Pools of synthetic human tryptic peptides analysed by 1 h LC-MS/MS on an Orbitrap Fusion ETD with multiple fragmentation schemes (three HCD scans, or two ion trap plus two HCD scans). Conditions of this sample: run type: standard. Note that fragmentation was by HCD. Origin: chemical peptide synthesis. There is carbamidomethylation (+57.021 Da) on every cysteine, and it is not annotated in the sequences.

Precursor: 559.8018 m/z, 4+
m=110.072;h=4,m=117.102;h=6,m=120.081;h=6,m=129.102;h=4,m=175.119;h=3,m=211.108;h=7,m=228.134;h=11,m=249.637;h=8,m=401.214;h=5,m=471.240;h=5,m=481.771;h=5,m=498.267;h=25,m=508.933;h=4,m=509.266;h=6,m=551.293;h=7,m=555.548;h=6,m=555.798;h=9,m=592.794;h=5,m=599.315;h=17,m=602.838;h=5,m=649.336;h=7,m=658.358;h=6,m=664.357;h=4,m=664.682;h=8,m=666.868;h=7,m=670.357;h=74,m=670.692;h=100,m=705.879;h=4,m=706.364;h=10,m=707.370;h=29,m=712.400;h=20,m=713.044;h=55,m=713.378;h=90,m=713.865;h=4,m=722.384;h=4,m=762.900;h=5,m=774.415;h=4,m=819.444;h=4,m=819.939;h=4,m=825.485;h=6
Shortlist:
#1 VQGRTFSQQLEHLLTPPER (almost certain)
Mods: none | Formula: C98H158N30O30 | Error: +0.9 ppm | Bond coverage: 12 of 18 | Precursor neutral mass: 2235.178 Da | Residues the ladder does not order: G3-F6, S7-Q8, L10-E11, P17-E18
Annotation: 670.692 is y17+++ M+1; 713.378 is y18+++ M+1; 670.357 is y17+++; 713.044 is y18+++; 498.267 is y4; 712.400 is y6; 599.315 is y5; 228.134 is b2; 706.364 is b12++; 555.798 is precursor-NH3++++ M+1; 249.637 is y4++; 666.868 is y11++; 211.108 is b2-NH3; 555.548 is precursor-NH3++++; 509.266 is b13+++ M+1; 825.485 is y7; 120.081 is F immonium; 658.358 is y11-NH3++; 762.900 is b13++; 471.240 is b12+++; 602.838 is y10++; 481.771 is y8++; 401.214 is y3; 508.933 is b13+++; 819.939 is b14++ M+1; 774.415 is y13++; 819.444 is b14++; 110.072 is H immonium; 722.384 is y12-NH3++; 175.119 is y1